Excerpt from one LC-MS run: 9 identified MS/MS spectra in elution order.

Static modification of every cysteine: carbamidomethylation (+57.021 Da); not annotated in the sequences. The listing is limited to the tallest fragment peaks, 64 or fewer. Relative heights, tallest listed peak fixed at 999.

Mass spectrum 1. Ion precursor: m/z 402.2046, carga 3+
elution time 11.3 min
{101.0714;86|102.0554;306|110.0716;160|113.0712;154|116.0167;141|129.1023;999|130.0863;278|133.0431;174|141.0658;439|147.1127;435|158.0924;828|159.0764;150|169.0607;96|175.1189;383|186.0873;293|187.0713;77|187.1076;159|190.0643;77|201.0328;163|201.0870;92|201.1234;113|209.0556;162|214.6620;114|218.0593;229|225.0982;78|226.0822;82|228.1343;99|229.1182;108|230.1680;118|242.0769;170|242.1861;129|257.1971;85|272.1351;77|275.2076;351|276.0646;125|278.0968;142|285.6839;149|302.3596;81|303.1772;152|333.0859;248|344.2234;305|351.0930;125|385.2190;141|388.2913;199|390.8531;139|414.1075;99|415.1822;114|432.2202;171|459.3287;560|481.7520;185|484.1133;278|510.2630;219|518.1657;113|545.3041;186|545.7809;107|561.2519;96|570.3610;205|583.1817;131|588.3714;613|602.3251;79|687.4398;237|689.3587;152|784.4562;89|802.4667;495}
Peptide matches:
1. NAGCDVEALKK - 0.99
Theoretical neutral mass: 1203.5918 Da
Precursor mass error: +0.2 ppm
Order taken from the database: none
Peak labels:
- 129.1023: y1-H2O
- 158.0924: a2
- 588.3714: y5
- 459.3287: y4
- 802.4667: y7
- 147.1127: y1
- 275.2076: y2
- 102.0554: immonium E
- 344.2234: y6²⁺
- 186.0873: b2
- 130.0863: y1-NH3
- 333.0859: internal GCD
- 687.4398: y6
- 218.0593: internal GC
- 510.2630: y9²⁺
- 570.3610: y5-H2O
- 388.2913: y3
- 481.7520: y8²⁺
- 133.0431: immonium C(cam)
- 285.6839: y5-H2O²⁺
- 242.1861: internal LK
- 276.0646: internal CD
- 230.1680: y4²⁺
- 415.1822: internal DVEA
- 201.1234: internal VE-CO
- 518.1657: b5
- 229.1182: internal VE
- 545.7809: y10²⁺
- 169.0607: b2-NH3
- 201.0870: internal EA
- 784.4562: y7-H2O
- 257.1971: y2-H2O
- 226.0822: b3-NH3
- 225.0982: b3-H2O
- 190.0643: internal GC-CO

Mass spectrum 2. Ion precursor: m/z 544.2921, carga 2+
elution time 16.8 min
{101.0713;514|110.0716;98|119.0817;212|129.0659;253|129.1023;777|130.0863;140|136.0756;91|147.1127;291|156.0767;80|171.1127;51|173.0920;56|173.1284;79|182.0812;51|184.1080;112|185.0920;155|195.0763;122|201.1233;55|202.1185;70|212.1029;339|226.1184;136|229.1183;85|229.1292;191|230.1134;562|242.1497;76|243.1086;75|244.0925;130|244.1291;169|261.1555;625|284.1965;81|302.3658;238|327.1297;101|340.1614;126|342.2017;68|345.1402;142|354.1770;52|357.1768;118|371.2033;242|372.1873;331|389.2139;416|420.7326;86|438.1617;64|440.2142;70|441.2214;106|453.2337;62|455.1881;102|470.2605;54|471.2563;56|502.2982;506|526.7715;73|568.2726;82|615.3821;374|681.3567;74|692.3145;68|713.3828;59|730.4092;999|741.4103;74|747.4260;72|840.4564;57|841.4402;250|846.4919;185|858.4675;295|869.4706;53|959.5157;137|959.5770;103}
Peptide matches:
1. GATQDLLQNK - 0.99
Theoretical neutral mass: 1086.5669 Da
Precursor mass error: +2.5 ppm
Order taken from the database: G1-A2
Peak labels:
- 730.4092: y6
- 129.1023: y1-H2O
- 261.1555: y2
- 230.1134: b3
- 101.0713: a2
- 502.2982: y4
- 389.2139: y3
- 615.3821: y5
- 212.1029: b3-H2O
- 372.1873: y3-NH3
- 858.4675: y7
- 147.1127: y1
- 129.0659: b2
- 841.4402: y7-NH3
- 371.2033: y3-H2O
- 244.1291: y2-NH3
- 345.1402: internal TQD
- 130.0863: y1-NH3
- 959.5157: y8
- 244.0925: internal QD
- 340.1614: b4-H2O
- 357.1768: internal QDL
- 455.1881: b5-H2O
- 327.1297: internal TQD-H2O
- 420.7326: y7-H2O²⁺
- 229.1183: internal DL
- 568.2726: b6-H2O
- 242.1497: internal LQ
- 243.1086: internal QN
- 681.3567: b7-H2O
- 202.1185: a3
- 342.2017: internal DLL
- 713.3828: y6-NH3
- 840.4564: y7-H2O
- 173.0920: internal AT
- 471.2563: y8-H2O²⁺
- 201.1233: internal DL-CO
- 470.2605: internal QDLL

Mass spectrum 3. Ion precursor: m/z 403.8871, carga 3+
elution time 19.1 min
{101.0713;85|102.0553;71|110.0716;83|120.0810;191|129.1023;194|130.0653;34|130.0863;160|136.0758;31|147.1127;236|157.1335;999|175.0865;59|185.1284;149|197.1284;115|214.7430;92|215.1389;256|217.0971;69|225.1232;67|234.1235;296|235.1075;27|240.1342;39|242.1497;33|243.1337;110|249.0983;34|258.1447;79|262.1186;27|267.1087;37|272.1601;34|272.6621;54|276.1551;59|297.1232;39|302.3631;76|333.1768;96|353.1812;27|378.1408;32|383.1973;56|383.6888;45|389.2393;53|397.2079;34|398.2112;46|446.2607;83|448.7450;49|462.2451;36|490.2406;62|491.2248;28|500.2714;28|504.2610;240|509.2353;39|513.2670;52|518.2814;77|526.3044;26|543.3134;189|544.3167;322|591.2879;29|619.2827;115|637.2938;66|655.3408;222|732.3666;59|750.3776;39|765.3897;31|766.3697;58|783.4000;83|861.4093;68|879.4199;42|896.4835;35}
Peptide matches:
1. AIELQHELEK - 0.99
Theoretical neutral mass: 1208.6401 Da
Precursor mass error: -0.5 ppm
Order taken from the database: A1-I2
Peak labels:
- 157.1335: a2
- 215.1389: internal IE-CO
- 504.2610: y8-H2O²⁺
- 147.1127: y1
- 655.3408: y5
- 129.1023: y1-H2O
- 130.0863: y1-NH3
- 185.1284: b2
- 243.1337: internal IE
- 101.0713: immonium Q
- 783.4000: y6
- 110.0716: immonium H
- 258.1447: y2-H2O
- 518.2814: y4
- 102.0553: immonium E
- 225.1232: internal IE-H2O
- 276.1551: y2
- 766.3697: y6-NH3
- 383.1973: y6-H2O²⁺
- 389.2393: y3
- 513.2670: y8²⁺
- 448.7450: y7²⁺
- 398.2112: parent-NH3³⁺
- 383.6888: y6-NH3²⁺
- 509.2353: internal HELE
- 267.1087: internal HE
- 896.4835: y7
- 249.0983: internal HE-H2O
- 242.1497: internal LQ
- 765.3897: y6-H2O
- 500.2714: y4-H2O

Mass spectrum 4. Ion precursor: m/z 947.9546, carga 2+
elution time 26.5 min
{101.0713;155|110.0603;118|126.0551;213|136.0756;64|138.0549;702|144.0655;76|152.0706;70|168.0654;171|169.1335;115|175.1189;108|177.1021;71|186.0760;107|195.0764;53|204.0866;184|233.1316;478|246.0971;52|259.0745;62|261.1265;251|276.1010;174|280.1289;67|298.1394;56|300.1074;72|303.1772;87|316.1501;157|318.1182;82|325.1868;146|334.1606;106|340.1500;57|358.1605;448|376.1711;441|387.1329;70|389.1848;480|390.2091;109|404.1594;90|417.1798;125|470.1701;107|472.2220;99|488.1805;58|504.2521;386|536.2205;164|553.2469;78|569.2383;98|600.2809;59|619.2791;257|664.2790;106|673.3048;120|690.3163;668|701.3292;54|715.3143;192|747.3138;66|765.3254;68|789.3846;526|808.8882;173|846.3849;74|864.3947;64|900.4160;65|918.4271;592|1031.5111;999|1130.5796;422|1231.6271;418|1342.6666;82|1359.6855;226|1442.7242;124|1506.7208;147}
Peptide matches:
1. M[+15.9949]IQM[+15.9949]QTVLEVADNSGAR - 0.99
Theoretical neutral mass: 1893.8924 Da
Precursor mass error: +1.2 ppm
Order taken from the database: M1-I2, G15-A16
Peak labels:
- 1031.5111: y10
- 690.3163: y7
- 918.4271: y9
- 789.3846: y8
- 389.1848: b3
- 233.1316: a2
- 1130.5796: y11
- 1231.6271: y12
- 504.2521: y5
- 619.2791: y6
- 261.1265: b2
- 1359.6855: y13
- 276.1010: internal QM[+15.9949]
- 808.8882: y15-H2O²⁺
- 536.2205: b4
- 101.0713: immonium Q
- 1506.7208: y14
- 325.1868: b3-CH4SO
- 1442.7242: y14-CH4SO
- 390.2091: y4
- 175.1189: y1
- 664.2790: b5
- 472.2220: b4-CH4SO
- 404.1594: internal QM[+15.9949]Q
- 303.1772: y3
- 1342.6666: y13-NH3
- 846.3849: b7-H2O
- 765.3254: b6
- 747.3138: b6-H2O
- 900.4160: y9-H2O
- 864.3947: b7
- 600.2809: b5-CH4SO
- 701.3292: b6-CH4SO

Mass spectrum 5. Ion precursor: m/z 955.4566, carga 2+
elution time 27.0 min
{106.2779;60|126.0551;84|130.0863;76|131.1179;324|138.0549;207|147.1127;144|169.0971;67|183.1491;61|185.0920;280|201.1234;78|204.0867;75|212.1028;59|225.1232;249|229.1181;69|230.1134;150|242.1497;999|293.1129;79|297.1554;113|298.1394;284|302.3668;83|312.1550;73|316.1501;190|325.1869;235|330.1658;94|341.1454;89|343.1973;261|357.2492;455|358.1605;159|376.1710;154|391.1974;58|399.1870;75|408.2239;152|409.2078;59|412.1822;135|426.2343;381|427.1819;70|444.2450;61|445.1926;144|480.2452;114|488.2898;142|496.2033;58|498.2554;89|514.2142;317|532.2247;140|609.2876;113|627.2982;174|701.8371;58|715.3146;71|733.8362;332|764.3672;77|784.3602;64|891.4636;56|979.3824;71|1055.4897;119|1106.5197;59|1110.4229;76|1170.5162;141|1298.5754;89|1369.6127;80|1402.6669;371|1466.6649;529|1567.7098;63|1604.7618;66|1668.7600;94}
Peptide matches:
1. LQTTPAQDYQM[+15.9949]EMPIK - 0.98
Theoretical neutral mass: 1908.8961 Da
Precursor mass error: +1.3 ppm
Order taken from the database: L1-Q2, Y9-Q10, M11-E12, P14-I15
Peak labels:
- 242.1497: b2
- 1466.6649: y12
- 357.2492: y3
- 426.2343: b4-H2O
- 1402.6669: y12-CH4SO
- 733.8362: y12²⁺
- 343.1973: b3
- 225.1232: b2-NH3
- 325.1869: b3-H2O
- 230.1134: internal QT
- 147.1127: y1
- 488.2898: y4
- 1170.5162: y9
- 412.1822: internal PAQD
- 1055.4897: y8
- 297.1554: internal PAQ
- 1668.7600: y14
- 1298.5754: y10
- 1369.6127: y11
- 764.3672: y6
- 130.0863: y1-NH3
- 169.0971: internal PA
- 1604.7618: y14-CH4SO
- 784.3602: y13²⁺
- 1567.7098: y13
- 444.2450: b4
- 212.1028: internal QT-H2O
- 1106.5197: y9-CH4SO
- 701.8371: y12-CH4SO²⁺

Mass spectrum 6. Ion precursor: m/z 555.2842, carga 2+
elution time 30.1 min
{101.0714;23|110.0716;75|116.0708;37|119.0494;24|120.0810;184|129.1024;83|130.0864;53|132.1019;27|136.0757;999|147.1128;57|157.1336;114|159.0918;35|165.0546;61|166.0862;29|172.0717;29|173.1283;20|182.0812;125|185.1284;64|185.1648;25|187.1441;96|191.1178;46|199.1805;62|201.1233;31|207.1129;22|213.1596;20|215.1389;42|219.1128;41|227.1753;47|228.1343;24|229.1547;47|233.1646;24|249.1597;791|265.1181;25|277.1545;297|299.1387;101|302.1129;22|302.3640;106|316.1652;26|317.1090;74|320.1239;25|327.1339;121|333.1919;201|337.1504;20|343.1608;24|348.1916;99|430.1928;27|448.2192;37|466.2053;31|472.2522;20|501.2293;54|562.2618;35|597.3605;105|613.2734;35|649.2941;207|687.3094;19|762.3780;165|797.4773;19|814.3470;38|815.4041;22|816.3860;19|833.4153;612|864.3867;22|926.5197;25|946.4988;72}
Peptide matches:
1. YLALSNDWK - 0.99
Theoretical neutral mass: 1108.5553 Da
Precursor mass error: -1.3 ppm
Order taken from the database: none
Peak labels:
- 136.0757: immonium Y
- 249.1597: a2
- 833.4153: y7
- 277.1545: b2
- 649.2941: y5
- 333.1919: y2
- 762.3780: y6
- 157.1336: internal LA-CO
- 348.1916: b3
- 129.1024: y1-H2O
- 317.1090: internal SND
- 946.4988: y8
- 185.1284: internal LA
- 147.1128: y1
- 130.0864: y1-NH3
- 448.2192: y3
- 159.0918: immonium W
- 562.2618: y4
- 201.1233: internal LS
- 430.1928: internal LSND
- 316.1652: y2-NH3
- 815.4041: y7-H2O
- 302.1129: internal DW
- 173.1283: internal LS-CO
- 816.3860: y7-NH3

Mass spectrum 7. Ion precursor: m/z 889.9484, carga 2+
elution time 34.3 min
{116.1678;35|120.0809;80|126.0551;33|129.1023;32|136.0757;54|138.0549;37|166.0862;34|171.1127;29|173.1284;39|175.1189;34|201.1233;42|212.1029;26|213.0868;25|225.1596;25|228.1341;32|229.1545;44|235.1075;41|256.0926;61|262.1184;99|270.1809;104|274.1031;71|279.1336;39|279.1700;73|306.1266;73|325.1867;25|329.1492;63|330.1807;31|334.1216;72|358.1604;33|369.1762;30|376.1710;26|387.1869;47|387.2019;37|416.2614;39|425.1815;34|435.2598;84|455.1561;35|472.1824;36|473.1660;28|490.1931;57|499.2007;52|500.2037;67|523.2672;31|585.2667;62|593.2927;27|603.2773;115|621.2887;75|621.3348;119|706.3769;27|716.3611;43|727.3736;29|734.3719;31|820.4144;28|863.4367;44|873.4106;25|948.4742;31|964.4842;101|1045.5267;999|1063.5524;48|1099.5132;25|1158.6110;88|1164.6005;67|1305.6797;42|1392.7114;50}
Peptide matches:
1. GSEISFIPGATSEQSLR - 0.99
Theoretical neutral mass: 1777.8846 Da
Precursor mass error: -1.3 ppm
Order taken from the database: G1-E3, G9-A10, T11-L16
Peak labels:
- 1045.5267: y10
- 603.2773: b6-H2O
- 1158.6110: y11
- 120.0809: immonium F
- 621.2887: b6
- 274.1031: b3
- 256.0926: b3-H2O
- 1392.7114: y13
- 387.1869: b4
- 716.3611: b7-H2O
- 1305.6797: y12
- 201.1233: internal IS
- 235.1075: internal SF
- 173.1284: internal IS-CO
- 175.1189: y1
- 734.3719: b7
- 948.4742: y9
- 523.2672: y10²⁺
- 369.1762: b4-H2O
- 820.4144: y7
- 706.3769: a7
- 593.2927: a6

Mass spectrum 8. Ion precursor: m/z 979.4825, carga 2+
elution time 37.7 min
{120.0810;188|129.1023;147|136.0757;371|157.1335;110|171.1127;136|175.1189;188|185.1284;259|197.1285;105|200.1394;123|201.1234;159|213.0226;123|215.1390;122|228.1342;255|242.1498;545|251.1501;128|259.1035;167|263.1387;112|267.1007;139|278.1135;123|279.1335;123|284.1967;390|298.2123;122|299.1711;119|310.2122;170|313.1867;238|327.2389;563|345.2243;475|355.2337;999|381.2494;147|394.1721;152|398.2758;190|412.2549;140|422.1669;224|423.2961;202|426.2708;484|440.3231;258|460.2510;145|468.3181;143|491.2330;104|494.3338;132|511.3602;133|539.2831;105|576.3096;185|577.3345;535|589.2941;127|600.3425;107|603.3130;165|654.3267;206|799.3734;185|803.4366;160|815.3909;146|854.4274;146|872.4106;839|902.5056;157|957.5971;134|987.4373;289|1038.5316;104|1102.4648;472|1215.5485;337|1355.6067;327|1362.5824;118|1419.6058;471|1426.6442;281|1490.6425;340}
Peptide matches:
1. LGIALAGM[+15.9949]IDDGPEEDGLR - 0.99
Theoretical neutral mass: 1956.9463 Da
Precursor mass error: +2.1 ppm
Order taken from the database: L1-G2, P13-E14, G17-L18
Peak labels:
- 355.2337: b4
- 872.4106: y8
- 327.2389: a4
- 242.1498: internal GIA
- 345.2243: y3
- 1102.4648: y10
- 1419.6058: y13
- 284.1967: b3
- 1490.6425: y14
- 1215.5485: y11
- 1355.6067: y13-CH4SO
- 987.4373: y9
- 1426.6442: y14-CH4SO
- 440.3231: a5
- 313.1867: internal ALAG
- 175.1189: y1
- 815.3909: y7
- 460.2510: y4
- 468.3181: b5
- 171.1127: b2
- 589.2941: y5
- 298.2123: internal IAL
- 1362.5824: y12

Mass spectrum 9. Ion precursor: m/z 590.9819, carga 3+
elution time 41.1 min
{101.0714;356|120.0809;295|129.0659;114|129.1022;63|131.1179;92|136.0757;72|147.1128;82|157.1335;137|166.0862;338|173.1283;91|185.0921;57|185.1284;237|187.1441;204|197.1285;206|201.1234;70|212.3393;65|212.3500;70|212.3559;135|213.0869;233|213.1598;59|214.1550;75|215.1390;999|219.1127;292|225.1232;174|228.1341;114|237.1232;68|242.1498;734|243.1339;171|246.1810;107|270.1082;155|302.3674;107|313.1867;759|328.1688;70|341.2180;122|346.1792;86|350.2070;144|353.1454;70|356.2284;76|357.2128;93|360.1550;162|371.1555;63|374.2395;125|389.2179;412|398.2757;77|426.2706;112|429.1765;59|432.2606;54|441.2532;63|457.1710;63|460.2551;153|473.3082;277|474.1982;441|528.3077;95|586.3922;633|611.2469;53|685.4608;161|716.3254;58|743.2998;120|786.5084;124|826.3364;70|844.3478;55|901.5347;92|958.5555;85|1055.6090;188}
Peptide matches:
1. EIPDFNPGDTVLVQVK - 0.99
Theoretical neutral mass: 1769.9200 Da
Precursor mass error: +2.2 ppm
Order taken from the database: E1-I2, P3-N6
Peak labels:
- 215.1390: a2
- 586.3922: y5
- 474.1982: internal PDFN
- 101.0714: immonium Q
- 120.0809: immonium F
- 473.3082: y4
- 1055.6090: y10
- 225.1232: b2-H2O
- 243.1339: b2
- 360.1550: internal PDF
- 685.4608: y6
- 270.1082: internal PGD
- 374.2395: y3
- 786.5084: y7
- 341.2180: internal LVQ
- 246.1810: y2
- 528.3077: y10²⁺
- 357.2128: y3-NH3
- 901.5347: y8
- 958.5555: y9
- 147.1128: y1
- 356.2284: y3-H2O
- 129.1022: y1-H2O
- 371.1555: internal PGDT
- 716.3254: b6

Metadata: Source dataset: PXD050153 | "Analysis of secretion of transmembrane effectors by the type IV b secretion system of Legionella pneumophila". Material from Legionella pneumophila was analysed. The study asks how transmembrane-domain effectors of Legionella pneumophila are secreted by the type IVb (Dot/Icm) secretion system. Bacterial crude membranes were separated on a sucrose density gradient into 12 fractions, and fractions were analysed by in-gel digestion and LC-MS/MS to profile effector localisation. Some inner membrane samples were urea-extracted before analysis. Enzyme: trypsin. Mass spectrometer: Q Exactive. Fragmentation method: HCD.